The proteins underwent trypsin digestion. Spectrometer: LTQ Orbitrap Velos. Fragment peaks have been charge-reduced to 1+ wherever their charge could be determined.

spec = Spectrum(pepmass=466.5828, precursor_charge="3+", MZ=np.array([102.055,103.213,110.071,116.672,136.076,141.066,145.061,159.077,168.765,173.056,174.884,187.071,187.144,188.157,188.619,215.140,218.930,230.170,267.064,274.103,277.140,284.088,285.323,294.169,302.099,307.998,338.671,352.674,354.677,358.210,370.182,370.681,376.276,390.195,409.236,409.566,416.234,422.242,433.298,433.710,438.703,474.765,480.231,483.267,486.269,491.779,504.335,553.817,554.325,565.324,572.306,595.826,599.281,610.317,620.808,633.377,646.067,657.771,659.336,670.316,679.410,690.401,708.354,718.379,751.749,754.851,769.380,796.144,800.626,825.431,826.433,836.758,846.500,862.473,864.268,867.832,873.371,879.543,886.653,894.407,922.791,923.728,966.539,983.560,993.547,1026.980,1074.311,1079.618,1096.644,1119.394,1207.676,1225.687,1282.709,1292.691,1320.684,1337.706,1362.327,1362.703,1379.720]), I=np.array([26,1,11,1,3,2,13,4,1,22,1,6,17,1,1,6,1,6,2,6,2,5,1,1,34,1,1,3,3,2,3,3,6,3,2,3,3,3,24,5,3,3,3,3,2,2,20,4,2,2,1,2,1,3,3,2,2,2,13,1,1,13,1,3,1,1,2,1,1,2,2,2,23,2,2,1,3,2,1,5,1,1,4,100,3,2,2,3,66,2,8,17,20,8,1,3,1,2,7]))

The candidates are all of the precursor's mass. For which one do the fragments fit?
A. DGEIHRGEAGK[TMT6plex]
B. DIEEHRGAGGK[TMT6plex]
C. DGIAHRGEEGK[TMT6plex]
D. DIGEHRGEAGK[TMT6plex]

(A)
Number of matched b and y ions: 14 for A, 3 for B, 5 for C and 11 for D.

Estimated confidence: very strong, 99%
Interpreted peaks: 102.055 is imm(E) | 110.071 is imm(H) | 145.061 is a2 | 159.077 is GE-CO internal | 173.056 is b2 | 187.071 is GE internal | 230.170 is cleaved tag | 274.103 is a3 | 284.088 is b3-H2O | 294.169 is HR internal | 302.099 is b3 | 354.677 is b6++ | 376.276 is y1 | 409.236 is y9+++ | 433.298 is y2 | 438.703 is b8-H2O++ | 480.231 is HRGE internal | 504.335 is y3 | 633.377 is y4 | 690.401 is y5 | 846.500 is y6 | 894.407 is b8 | 966.539 is y7-NH3 | 983.560 is y7 | 1079.618 is y8-NH3 | 1096.644 is y8 | 1207.676 is y9-H2O | 1225.687 is y9 | 1282.709 is y10